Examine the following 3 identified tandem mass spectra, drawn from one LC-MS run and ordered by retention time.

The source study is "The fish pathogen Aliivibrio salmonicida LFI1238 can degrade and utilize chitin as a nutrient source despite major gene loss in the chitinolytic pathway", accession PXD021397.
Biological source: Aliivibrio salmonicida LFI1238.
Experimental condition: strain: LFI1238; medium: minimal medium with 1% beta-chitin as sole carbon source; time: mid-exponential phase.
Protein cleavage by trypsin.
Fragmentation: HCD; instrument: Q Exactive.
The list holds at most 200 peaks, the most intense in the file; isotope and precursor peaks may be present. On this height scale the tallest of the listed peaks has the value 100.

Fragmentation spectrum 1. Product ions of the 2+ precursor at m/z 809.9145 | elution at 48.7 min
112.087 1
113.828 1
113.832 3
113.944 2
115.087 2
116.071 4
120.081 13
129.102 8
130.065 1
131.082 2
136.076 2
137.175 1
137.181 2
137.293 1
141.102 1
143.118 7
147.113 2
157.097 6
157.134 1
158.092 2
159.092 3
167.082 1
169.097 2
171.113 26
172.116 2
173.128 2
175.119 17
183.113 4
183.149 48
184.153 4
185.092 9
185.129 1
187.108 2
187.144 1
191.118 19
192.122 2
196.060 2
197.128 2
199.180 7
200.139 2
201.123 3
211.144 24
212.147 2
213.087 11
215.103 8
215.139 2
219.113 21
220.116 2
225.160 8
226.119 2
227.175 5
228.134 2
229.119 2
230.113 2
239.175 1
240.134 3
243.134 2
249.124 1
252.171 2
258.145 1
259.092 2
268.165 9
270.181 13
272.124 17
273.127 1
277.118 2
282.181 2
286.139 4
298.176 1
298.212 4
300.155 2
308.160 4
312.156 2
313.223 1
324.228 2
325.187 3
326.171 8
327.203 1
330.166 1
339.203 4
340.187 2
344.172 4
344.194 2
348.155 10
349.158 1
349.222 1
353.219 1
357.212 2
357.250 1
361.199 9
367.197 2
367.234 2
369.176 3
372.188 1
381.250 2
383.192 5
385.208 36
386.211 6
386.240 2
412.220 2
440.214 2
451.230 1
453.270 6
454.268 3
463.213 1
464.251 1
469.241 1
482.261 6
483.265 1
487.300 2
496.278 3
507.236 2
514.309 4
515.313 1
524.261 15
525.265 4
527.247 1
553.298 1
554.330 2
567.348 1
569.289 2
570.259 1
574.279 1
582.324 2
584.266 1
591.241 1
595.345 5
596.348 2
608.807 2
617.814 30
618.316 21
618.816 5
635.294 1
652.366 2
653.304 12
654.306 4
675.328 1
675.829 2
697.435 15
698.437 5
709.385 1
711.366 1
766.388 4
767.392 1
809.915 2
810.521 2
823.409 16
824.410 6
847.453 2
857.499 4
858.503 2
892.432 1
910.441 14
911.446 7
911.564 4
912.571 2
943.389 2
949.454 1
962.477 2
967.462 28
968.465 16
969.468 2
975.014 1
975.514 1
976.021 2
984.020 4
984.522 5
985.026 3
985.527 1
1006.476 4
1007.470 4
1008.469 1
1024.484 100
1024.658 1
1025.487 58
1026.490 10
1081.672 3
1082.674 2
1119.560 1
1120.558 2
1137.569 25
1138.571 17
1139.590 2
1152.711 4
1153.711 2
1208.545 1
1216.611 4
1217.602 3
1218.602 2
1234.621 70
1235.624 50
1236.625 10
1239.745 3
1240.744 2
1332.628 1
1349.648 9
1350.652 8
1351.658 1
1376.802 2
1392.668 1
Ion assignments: 112.087 is imm(R-NH3), 129.102 is int. GV-CO, 136.076 is imm(Y), 143.118 is a2, 157.097 is int. GV, 158.092 is y1-NH3, 159.092 is imm(W), 171.113 is b2, 172.116 is b2 isotope, 175.119 is y1, 183.149 is int. PL-CO, 184.153 is int. PL-CO isotope, 185.092 is int. DP-CO, 187.108 is int. VD-CO, 211.144 is int. PL, 212.147 is int. PL isotope, 213.087 is int. DP, 215.103 is int. VD, 215.139 is int. IE-CO, 228.134 is int. LGG, 240.134 is int. SGI-H2O, 243.134 is int. IE, 252.171 is b3-H2O, 258.145 is int. SGI, 268.165 is int. PLG, 270.181 is b3, 272.124 is int. GVD, 273.127 is int. GVD isotope, 300.155 is int. GIE, 312.156 is int. VDP, 325.187 is int. PLGG, 326.171 is int. DPL, 344.172 is y2-NH3, 357.212 is a4, 361.199 is y2, 367.197 is b4-H2O, 369.176 is int. GVDP, 383.192 is int. DPLG, 385.208 is b4, 386.211 is b4 isotope, 412.220 is int. PLGGS, 454.268 is a5, 464.251 is b5-H2O, 469.241 is int. PLGGSG, 482.261 is b5, 483.265 is b5 isotope, 507.236 is y3-NH3, 524.261 is y3, 525.265 is y3 isotope, 567.348 is a6, 569.289 is y10++, 595.345 is b6, 596.348 is b6 isotope, 608.807 is y11-H2O++, 617.814 is y11++, 618.316 is y11++ isotope, 618.816 is y11++ 2nd isotope, 635.294 is y4-H2O, 652.366 is b7, 653.304 is y4, 654.306 is y4 isotope, 675.328 is y12++, 675.829 is y12++ isotope, 709.385 is b8, 766.388 is y5, 767.392 is y5 isotope, 809.915 is precursor++, 823.409 is y6, 824.410 is y6 isotope, 892.432 is y7-H2O, 910.441 is y7, 911.446 is y7 isotope, 949.454 is y8-H2O, 967.462 is y8, 968.465 is y8 isotope, 969.468 is y8 2nd isotope, 1006.476 is y9-H2O, 1024.484 is y9, 1025.487 is y9 isotope, 1026.490 is y9 2nd isotope, 1119.560 is y10-H2O, 1120.558 is y10-H2O isotope, 1137.569 is y10, 1138.571 is y10 isotope, 1216.611 is y11-H2O, 1234.621 is y11, 1235.624 is y11 isotope, 1236.625 is y11 2nd isotope, 1332.628 is y12-NH3, 1349.648 is y12, 1350.652 is y12 isotope, 1351.658 is y12 2nd isotope
Call: LGVDPLGGSGIEYWR
How sure: near certain
Molecular formula: C74H111N19O22
Likely interfering peptide: AFELPAGYSDHSAGITIPIAAVAR (3+), giving 219.113 is b2, 348.155 is b3, 487.300 is y5, 697.435 is y7, 810.521 is y8, 911.564 is y9, 1024.658 is y10, 1081.672 is y11, 1152.711 is y12, 1239.745 is y13, 1376.802 is y14

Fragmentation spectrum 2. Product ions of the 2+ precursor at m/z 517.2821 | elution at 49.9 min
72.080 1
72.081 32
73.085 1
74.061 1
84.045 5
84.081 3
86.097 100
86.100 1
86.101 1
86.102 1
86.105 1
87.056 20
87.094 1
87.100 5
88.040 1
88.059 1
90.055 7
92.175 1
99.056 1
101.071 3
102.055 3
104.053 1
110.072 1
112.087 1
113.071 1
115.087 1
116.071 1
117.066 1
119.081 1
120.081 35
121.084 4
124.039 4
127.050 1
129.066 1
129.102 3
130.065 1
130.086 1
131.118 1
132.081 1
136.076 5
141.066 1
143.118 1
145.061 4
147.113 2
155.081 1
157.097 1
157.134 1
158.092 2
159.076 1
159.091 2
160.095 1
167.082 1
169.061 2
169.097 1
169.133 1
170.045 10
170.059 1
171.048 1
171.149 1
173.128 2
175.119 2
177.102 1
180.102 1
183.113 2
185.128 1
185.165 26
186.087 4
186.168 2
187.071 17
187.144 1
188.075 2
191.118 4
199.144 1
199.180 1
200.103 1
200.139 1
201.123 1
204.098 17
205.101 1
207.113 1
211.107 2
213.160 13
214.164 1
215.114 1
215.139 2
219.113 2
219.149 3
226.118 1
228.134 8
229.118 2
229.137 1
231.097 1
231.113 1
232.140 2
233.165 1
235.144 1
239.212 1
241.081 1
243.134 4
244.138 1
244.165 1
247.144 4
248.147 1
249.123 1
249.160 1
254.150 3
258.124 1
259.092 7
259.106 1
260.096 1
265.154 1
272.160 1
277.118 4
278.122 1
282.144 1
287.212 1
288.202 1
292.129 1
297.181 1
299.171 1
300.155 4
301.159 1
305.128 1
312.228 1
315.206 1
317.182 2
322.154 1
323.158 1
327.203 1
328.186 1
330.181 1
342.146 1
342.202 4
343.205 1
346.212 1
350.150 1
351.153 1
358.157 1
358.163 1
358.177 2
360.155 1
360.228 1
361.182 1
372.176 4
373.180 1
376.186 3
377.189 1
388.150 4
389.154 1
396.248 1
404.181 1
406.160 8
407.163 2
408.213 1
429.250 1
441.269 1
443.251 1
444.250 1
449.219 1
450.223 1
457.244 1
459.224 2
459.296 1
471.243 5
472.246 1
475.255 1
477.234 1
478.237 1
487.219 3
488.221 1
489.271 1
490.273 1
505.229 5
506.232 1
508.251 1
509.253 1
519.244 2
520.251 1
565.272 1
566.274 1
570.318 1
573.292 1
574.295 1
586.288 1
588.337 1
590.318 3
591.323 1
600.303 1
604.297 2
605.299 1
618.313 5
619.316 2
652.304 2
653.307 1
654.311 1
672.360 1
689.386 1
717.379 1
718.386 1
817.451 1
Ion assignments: 72.081 is imm(V), 73.085 is imm(V) isotope, 84.045 is imm(E-H2O), 86.097 is imm(L/I), 87.056 is imm(N), 90.055 is y1, 102.055 is imm(E), 120.081 is imm(F), 121.084 is imm(F) isotope, 185.165 is a2, 186.087 is y2-H2O, 186.168 is a2 isotope, 187.071 is y2-NH3, 188.075 is y2-NH3 isotope, 200.139 is int. LN-CO, 204.098 is y2, 205.101 is y2 isotope, 213.160 is b2, 214.164 is b2 isotope, 215.139 is int. IE-CO, 219.149 is int. FV-CO, 228.134 is int. LN, 229.137 is int. LN isotope, 231.097 is int. EE-CO, 241.081 is int. EE-H2O, 243.134 is int. IE, 244.138 is int. IE isotope, 247.144 is int. FV, 248.147 is int. FV isotope, 249.123 is int. EF-CO, 259.092 is int. EE, 259.106 is int. EF-H2O, 260.096 is int. EE isotope, 277.118 is int. EF, 278.122 is int. EF isotope, 299.171 is y3-H2O, 300.155 is y3-NH3, 301.159 is y3-NH3 isotope, 317.182 is y3, 327.203 is int. VLN, 342.202 is b3, 343.205 is b3 isotope, 358.177 is int. EFV-H2O, 360.228 is int. FVL, 372.176 is int. IEE, 373.180 is int. IEE isotope, 376.186 is int. EFV, 377.189 is int. EFV isotope, 388.150 is int. EEF-H2O, 389.154 is int. EEF-H2O isotope, 406.160 is int. EEF, 407.163 is int. EEF isotope, 443.251 is a4, 471.243 is b4, 472.246 is b4 isotope, 489.271 is int. EFVL, 490.273 is int. EFVL isotope, 505.229 is int. EEFV, 506.232 is int. EEFV isotope, 519.244 is int. IEEF, 520.251 is int. IEEF isotope, 590.318 is a5, 591.323 is a5 isotope, 600.303 is b5-H2O, 618.313 is b5, 619.316 is b5 isotope, 689.386 is a6, 717.379 is b6
Call: VIEEFVLNA
How sure: near certain
Molecular formula: C48H76N10O15

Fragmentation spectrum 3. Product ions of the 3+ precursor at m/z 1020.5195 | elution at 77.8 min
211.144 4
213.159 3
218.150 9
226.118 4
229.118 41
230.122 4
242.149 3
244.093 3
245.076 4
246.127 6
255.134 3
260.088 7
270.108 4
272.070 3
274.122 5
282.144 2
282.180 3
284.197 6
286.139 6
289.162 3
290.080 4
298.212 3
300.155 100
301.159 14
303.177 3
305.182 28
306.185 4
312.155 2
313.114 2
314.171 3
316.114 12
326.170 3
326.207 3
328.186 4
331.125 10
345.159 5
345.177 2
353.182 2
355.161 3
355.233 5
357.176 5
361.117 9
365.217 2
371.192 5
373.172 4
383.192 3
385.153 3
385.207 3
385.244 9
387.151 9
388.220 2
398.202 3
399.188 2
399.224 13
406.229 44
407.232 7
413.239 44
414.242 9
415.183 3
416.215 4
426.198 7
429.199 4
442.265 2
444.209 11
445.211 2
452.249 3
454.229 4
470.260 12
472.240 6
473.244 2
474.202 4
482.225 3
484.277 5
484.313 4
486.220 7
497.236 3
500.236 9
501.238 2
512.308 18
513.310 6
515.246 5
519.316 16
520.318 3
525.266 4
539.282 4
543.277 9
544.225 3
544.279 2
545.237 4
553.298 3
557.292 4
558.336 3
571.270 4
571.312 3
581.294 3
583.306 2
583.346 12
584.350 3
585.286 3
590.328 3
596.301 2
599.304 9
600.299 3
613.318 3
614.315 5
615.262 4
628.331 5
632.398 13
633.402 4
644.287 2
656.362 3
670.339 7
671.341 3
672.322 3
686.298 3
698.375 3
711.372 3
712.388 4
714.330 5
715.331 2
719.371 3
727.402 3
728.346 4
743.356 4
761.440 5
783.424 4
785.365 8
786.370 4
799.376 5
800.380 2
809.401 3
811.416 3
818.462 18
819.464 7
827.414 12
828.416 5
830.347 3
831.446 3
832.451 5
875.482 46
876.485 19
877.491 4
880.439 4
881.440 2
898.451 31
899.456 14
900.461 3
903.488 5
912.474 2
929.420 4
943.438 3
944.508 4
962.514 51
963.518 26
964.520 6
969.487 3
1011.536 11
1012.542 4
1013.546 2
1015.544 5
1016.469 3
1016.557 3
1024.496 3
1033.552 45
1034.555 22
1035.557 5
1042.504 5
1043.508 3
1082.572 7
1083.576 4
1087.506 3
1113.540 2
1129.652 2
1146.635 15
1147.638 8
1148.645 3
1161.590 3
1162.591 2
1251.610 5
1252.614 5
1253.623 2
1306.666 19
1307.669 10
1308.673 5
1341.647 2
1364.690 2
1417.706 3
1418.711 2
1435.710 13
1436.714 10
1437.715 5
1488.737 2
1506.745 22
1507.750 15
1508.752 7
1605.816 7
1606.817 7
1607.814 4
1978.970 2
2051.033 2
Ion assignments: 213.159 is int. IV, 218.150 is y2, 229.118 is b2, 230.122 is b2 isotope, 244.093 is int. GGE, 245.076 is int. DE, 246.127 is int. C(cam)L-CO, 260.088 is int. SGD, 272.070 is int. EC(cam)-H2O, 274.122 is int. C(cam)L, 282.144 is b3-H2O, 284.197 is int. AIV, 286.139 is int. VAD, 290.080 is int. EC(cam), 298.212 is int. IAI, 300.155 is b3, 301.159 is b3 isotope, 305.182 is y3, 306.185 is y3 isotope, 314.171 is int. EAI, 316.114 is int. ADE, 328.186 is int. DIV, 331.125 is int. ASGD, 345.159 is int. C(cam)LA, 357.176 is int. GGEL, 361.117 is int. AEC(cam), 373.172 is int. SGDI, 385.207 is int. EAIA, 385.244 is a4, 387.151 is int. ADEA, 388.220 is y4-H2O, 399.224 is int. IVAD, 406.229 is y4, 407.232 is y4 isotope, 413.239 is b4, 414.242 is b4 isotope, 415.183 is int. VADE, 429.199 is int. DEAI, 474.202 is int. AEC(cam)L, 484.313 is a5, 512.308 is b5, 513.310 is b5 isotope, 519.316 is y5, 520.318 is y5 isotope, 583.346 is b6, 584.350 is b6 isotope, 632.398 is y6, 633.402 is y6 isotope, 698.375 is b7, 761.440 is y7, 809.401 is b8-H2O, 818.462 is y8, 819.464 is y8 isotope, 827.414 is b8, 828.416 is b8 isotope, 875.482 is y9, 876.485 is y9 isotope, 877.491 is y9 2nd isotope, 880.439 is b9-H2O, 881.440 is b9-H2O isotope, 898.451 is b9, 899.456 is b9 isotope, 900.461 is b9 2nd isotope, 944.508 is y10-H2O, 962.514 is y10, 963.518 is y10 isotope, 964.520 is y10 2nd isotope, 1011.536 is b10, 1012.542 is b10 isotope, 1013.546 is b10 2nd isotope, 1015.544 is y11-H2O, 1033.552 is y11, 1034.555 is y11 isotope, 1035.557 is y11 2nd isotope, 1082.572 is b11, 1083.576 is b11 isotope, 1146.635 is y12, 1147.638 is y12 isotope, 1148.645 is y12 2nd isotope, 1306.666 is y13, 1307.669 is y13 isotope, 1308.673 is y13 2nd isotope, 1341.647 is b14, 1417.706 is y14-H2O, 1418.711 is y14-H2O isotope, 1435.710 is y14, 1436.714 is y14 isotope, 1437.715 is y14 2nd isotope, 1488.737 is y15-H2O, 1506.745 is y15, 1507.750 is y15 isotope, 1508.752 is y15 2nd isotope, 1605.816 is y16, 1606.817 is y16 isotope, 1607.814 is y16 2nd isotope
Call: DIAIVADEAIASGDIVAEC(cam)LASGGELLTSAK
How sure: near certain
Molecular formula: C130H219N33O49S
Likely interfering peptide: QLLVDLSEM(ox)GIPLATEALDPISPQYIGDTFSWAAIGAR (4+), giving 242.149 is b2, 303.177 is y3, 355.233 is b3, 558.336 is y6, 831.446 is y8, 1251.610 is y12, 1364.690 is y13